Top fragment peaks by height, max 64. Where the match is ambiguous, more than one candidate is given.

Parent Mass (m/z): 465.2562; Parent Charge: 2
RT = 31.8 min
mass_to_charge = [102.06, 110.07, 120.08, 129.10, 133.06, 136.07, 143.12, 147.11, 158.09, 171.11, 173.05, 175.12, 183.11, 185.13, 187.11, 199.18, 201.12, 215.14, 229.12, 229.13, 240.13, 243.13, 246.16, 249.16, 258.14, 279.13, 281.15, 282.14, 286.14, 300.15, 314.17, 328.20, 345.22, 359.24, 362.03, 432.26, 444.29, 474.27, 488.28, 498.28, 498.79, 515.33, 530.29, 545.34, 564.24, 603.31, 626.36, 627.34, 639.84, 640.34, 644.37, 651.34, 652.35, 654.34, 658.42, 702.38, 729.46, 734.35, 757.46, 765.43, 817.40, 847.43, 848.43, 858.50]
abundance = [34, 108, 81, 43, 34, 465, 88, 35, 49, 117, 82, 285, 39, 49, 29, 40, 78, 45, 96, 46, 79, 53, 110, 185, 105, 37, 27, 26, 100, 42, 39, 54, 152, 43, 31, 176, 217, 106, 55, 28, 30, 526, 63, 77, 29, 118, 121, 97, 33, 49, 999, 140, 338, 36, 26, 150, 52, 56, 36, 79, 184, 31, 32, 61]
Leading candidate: DGIEAVVAR
Est. probability: 0.99
Modifications: none
Formula: C39H68N12O14
Calculated mass: 928.4978 Da
Explained intensity: 50%
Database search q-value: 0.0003
Source protein: Large ribosomal subunit protein bL28B (rpmB2, P9WHA9)
Location: 62-70
Species: Mycobacterium tuberculosis
Measured neutral mass: 928.498 Da
Fragment matches: 175.12: y1; 246.16: y2; 345.22: y3; 444.29: y4; 515.33: y5; 644.37: y6; 757.46: y7; 173.05: b2; 286.14: b3; 158.09: y1-NH3; 229.13: y2-NH3; 328.20: y3-NH3; 626.36: y6-H2O; 627.34: y6-NH3; 314.17: y6-NH3++; 258.14: a3; 143.12: internal-GI-CO; 171.11: internal-GI; 215.14: internal-IE-CO; 243.13: internal-IE; 282.14: internal-GIE-H2O; 300.15: internal-GIE; 102.06: immonium E

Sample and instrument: Species in the dataset: Homo sapiens and Mycobacterium tuberculosis H37Rv. Experimental condition: material: exhaled breath condensate; extract: total protein, trypsin digest. Protein digestion was performed with trypsin. MS instrument: Q Exactive HF-X.